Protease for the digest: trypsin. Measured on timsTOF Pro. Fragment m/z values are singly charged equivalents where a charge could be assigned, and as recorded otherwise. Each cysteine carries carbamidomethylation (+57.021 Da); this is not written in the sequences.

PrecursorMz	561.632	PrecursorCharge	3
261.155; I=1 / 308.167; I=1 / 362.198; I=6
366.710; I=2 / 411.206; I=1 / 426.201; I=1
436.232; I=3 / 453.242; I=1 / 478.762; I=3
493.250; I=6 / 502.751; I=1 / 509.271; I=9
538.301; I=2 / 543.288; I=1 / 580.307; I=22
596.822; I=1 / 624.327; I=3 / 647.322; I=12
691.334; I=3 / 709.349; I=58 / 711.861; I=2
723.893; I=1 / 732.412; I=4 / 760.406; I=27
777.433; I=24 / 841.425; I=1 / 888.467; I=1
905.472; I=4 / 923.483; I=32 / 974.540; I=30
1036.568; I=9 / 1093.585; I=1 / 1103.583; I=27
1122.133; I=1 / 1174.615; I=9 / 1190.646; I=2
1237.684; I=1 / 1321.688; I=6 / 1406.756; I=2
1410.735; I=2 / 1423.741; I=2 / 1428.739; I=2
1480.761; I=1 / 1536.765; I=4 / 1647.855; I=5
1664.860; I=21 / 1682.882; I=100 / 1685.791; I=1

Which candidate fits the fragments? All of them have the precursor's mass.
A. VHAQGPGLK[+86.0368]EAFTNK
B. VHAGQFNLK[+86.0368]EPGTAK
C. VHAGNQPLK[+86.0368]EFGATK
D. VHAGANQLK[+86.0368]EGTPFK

A. Counting the matched b and y ions gives 22 for A, 5 for B, 3 for C and 5 for D.

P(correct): 90%
Assigned peaks: 261.155: y2 | 308.167: b3 | 362.198: y3 | 436.232: b4 | 453.242: y7-H2O^2 | 478.762: b9-H2O^2 | 493.250: b5 | 509.271: y4 | 543.288: b10-H2O^2 | 580.307: y5 | 624.327: y11^2 | 647.322: b7 | 691.334: y6-H2O | 709.349: y6 | 711.861: b13^2 | 723.893: y13^2 | 732.412: a8 | 760.406: b8 | 905.472: y7-H2O | 923.483: y7 | 974.540: b9 | 1036.568: y8 | 1093.585: y9 | 1103.583: b10 | 1174.615: b11 | 1190.646: y10 | 1321.688: b12 | 1428.739: y13-H2O | 1536.765: b14 | 1682.882: precursor